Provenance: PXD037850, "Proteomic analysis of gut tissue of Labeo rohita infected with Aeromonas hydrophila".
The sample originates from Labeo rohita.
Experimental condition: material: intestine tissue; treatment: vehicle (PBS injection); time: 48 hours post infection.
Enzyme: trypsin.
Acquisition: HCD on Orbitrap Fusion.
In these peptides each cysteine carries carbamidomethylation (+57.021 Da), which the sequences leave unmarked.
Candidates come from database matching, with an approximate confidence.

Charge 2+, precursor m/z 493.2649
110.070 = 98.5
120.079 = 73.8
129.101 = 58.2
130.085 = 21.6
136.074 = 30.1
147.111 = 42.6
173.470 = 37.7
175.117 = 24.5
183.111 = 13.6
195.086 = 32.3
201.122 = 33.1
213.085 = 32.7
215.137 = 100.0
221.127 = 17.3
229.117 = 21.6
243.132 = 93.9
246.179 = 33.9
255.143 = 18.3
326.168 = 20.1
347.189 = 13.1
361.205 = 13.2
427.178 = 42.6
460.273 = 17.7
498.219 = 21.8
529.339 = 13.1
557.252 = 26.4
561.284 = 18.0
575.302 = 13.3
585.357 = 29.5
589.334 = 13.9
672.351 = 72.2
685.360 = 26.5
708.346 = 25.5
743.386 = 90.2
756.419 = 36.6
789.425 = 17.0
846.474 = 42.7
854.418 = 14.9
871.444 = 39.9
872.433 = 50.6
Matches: {"IEAPDVDVK": "99%"}
Molecular formula: C43H72N10O16; Calculated monoisotopic mass: 984.5128 Da; Error: +2.5 ppm; Matched intensity: 46%; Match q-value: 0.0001; Source protein: Neuroblast differentiation-associated AHNAK isoform X1 (ROHU_014475, A0A498NU79); Species: Labeo rohita; Stretches of unproven order: none
Peaks accounted for:
- 129.101: y_1-H2O
- 130.085: y_1-NH3
- 147.111: y_1
- 215.137: a_2
- 243.132: b_2
- 246.179: y_2
- 361.205: y_3
- 427.178: internal-PDVD
- 460.273: y_4
- 575.302: y_5
- 672.351: y_6
- 743.386: y_7
- 854.418: y_8-H2O
- 872.433: y_8